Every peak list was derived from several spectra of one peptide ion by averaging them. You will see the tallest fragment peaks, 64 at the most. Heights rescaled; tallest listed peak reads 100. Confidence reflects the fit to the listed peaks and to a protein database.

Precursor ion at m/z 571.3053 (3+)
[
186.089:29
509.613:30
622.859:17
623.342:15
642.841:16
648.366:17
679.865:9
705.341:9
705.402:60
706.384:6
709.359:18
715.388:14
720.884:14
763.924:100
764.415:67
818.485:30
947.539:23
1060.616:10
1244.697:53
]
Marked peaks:
m/z 648.366: y5+
m/z 705.402: y6+ +G
m/z 818.485: y7+ +L
m/z 947.539: y8+ +E
m/z 1060.616: y9+ +I
m/z 1244.697: y11+ +PS
m/z 622.859: y11++
m/z 679.865: y12++ +N
m/z 715.388: y13++ +A
m/z 763.924: y14++ +P
m/z 509.613: y14+++
m/z 186.089: b2+ +AN
m/z 706.384: y13-H2O++
m/z 764.415: y14++ M+1
Suggested sequence: ANPANPSIELGPEFKK (near certain, 99%)
PTMs: none; Chemical formula: C77H122N20O24; Calculated mass: 1710.8941 Da; Residues whose order the peaks leave open: A1-N2, P6-S7, P12-K16

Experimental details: The origin of the sample is Zea mays. Peptide fragmentation: CID.